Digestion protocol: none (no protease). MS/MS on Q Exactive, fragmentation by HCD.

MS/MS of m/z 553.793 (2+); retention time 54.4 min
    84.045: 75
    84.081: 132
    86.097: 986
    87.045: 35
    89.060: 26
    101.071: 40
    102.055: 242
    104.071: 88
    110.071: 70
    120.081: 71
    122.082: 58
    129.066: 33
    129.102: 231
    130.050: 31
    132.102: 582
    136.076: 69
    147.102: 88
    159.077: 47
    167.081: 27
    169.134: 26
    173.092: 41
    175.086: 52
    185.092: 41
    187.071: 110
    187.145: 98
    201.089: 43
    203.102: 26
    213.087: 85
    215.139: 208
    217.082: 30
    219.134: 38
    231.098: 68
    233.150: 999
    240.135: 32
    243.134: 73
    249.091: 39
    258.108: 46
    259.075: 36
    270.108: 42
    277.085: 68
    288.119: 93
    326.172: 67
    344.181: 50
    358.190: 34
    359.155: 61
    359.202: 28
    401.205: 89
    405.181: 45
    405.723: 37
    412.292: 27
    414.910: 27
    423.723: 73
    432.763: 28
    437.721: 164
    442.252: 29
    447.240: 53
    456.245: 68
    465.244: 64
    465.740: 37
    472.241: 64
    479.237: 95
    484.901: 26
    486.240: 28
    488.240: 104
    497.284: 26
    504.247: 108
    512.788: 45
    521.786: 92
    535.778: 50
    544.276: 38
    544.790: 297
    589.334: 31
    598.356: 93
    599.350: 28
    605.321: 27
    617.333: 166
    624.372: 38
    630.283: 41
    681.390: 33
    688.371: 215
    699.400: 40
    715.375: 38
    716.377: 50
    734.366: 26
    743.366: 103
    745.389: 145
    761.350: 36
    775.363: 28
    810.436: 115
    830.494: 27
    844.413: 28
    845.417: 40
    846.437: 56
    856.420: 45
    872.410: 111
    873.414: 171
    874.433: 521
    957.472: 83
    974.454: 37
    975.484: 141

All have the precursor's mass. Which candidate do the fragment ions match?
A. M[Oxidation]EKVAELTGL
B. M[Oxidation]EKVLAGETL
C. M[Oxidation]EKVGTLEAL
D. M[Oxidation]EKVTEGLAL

B; M[Oxidation]EKVLAGETL. Tally of matched b and y ions: 7 for A, 13 for B, 7 for C and 7 for D.

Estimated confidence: 99%
Fragment ions:
* 132.102 = y1
* 233.150 = y2
* 830.494 = y8
* 277.085 = b2
* 405.181 = b3
* 504.247 = b4
* 617.333 = b5
* 688.371 = b6
* 745.389 = b7
* 874.433 = b8
* 437.721 = b8^2+
* 975.484 = b9
* 488.240 = b9^2+
* 215.139 = y2-H2O
* 344.181 = y3-H2O
* 401.205 = y4-H2O
* 472.241 = y5-H2O
* 213.087 = b2-CH4SO
* 259.075 = b2-H2O
* 486.240 = b4-H2O
* 624.372 = b6-CH4SO
* 681.390 = b7-CH4SO
* 810.436 = b8-CH4SO
* 856.420 = b8-H2O
* 957.472 = b9-H2O
* 479.237 = b9-H2O^2+
* 249.091 = a2
* 589.334 = a5
* 846.437 = a8
* 544.790 = precursor-H2O^2+
* 101.071 = int AG-CO
* 129.066 = int AG
* 159.077 = int GE-CO
* 187.071 = int GE
* 203.102 = int ET-CO
* 231.098 = int ET
* 258.108 = int AGE
* 270.108 = int GET-H2O
* 288.119 = int GET
* 359.155 = int AGET
* 412.292 = int KVLA
* 84.045 = Imm-E-H2O
* 84.081 = Imm-K-NH3
* 86.097 = Imm-L/I
* 102.055 = Imm-E